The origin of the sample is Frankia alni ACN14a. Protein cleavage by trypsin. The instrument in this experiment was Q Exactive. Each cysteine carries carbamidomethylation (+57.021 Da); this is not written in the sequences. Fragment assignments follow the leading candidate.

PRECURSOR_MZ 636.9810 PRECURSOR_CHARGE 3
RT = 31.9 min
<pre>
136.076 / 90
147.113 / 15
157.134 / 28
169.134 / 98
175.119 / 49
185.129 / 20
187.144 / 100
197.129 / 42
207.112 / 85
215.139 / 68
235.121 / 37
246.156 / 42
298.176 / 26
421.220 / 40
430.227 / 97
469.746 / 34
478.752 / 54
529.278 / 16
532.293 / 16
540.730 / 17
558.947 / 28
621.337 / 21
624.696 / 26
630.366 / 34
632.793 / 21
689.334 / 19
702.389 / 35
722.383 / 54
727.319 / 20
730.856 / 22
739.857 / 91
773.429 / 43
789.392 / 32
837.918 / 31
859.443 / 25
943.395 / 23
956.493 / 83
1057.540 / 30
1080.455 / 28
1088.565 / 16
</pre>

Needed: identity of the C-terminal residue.
Lysine, symbol K.

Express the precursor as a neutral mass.
M = (m/z − 1.00728) × 3 = 1907.921 Da.

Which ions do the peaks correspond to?
147.11: y1 +K; 430.23: y4 +PAD; 727.32: y6 +HC; 943.40: y8 +TD; 1080.46: y9 +H; 540.73: y9(2+); 632.79: y11(2+) +AL; 689.33: y12(2+) +I; 739.86: y13(2+) +T; 789.39: y14(2+) +V; 837.92: y15(2+) +P; 558.95: y15(3+); 730.86: y13-H2O(2+); 207.11: a2; 298.18: int. PVT; 136.08: Imm-Y

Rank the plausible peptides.
AYPVTIALHTDHCPADK 99%
Another precursor seems to contribute: TITPHTVFEAR (2+, m/z 636.34): 175.12: y1; 215.14: b2; 246.16: y2; 621.34: y5; 722.38: y6; 859.44: y7; 956.49: y8; 1057.54: y9